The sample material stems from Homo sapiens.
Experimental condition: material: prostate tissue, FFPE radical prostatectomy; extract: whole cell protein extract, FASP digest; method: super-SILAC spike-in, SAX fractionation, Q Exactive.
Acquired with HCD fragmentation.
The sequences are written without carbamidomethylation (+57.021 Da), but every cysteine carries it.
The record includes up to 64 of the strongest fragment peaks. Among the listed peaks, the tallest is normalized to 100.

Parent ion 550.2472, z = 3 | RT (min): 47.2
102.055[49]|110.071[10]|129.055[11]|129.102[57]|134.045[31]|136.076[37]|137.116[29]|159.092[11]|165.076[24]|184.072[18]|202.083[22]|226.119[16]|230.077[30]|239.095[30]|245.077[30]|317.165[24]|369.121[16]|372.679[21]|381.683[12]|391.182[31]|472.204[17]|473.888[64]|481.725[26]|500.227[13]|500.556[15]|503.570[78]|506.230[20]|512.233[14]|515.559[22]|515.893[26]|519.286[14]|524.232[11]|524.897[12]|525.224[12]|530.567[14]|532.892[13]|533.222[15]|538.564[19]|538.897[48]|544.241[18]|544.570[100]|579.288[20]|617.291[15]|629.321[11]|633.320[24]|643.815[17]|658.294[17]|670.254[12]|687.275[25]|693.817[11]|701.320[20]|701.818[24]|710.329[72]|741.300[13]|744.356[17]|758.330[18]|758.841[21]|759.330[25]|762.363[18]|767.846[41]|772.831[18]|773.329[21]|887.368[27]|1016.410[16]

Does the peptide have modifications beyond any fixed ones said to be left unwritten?
None to report.

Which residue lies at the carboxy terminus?
D (aspartate).

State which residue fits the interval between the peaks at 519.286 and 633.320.
The gap comes to 114.034. The residue that fits is asparagine (N), residue mass 114.043.

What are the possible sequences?
1. NDWRDAEENKKED 0.99

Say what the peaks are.
imm(E) at 102.055 | y1 at 134.045 | imm(W) at 159.092 | a2 at 202.083 | b2 at 230.077 | y2-H2O at 245.077 | y5++ at 317.165 | y6-H2O++ at 372.679 | y6++ at 381.683 | y3 at 391.182 | y11+++ at 473.888 | y8++ at 481.725 | y12+++ at 512.233 | y4 at 519.286 | precursor-H2O+++ at 544.241 | precursor-NH3+++ at 544.570 | y10++ at 617.291 | y5 at 633.320 | b5-NH3 at 670.254 | b5 at 687.275 | b11++ at 693.817 | y11-H2O++ at 701.320 | y11-NH3++ at 701.818 | y11++ at 710.329 | b6-NH3 at 741.300 | y6-H2O at 744.356 | b6 at 758.330 | y12-H2O++ at 758.841 | y12-NH3++ at 759.330 | y6 at 762.363 | y12++ at 767.846 | b7 at 887.368 | b8 at 1016.410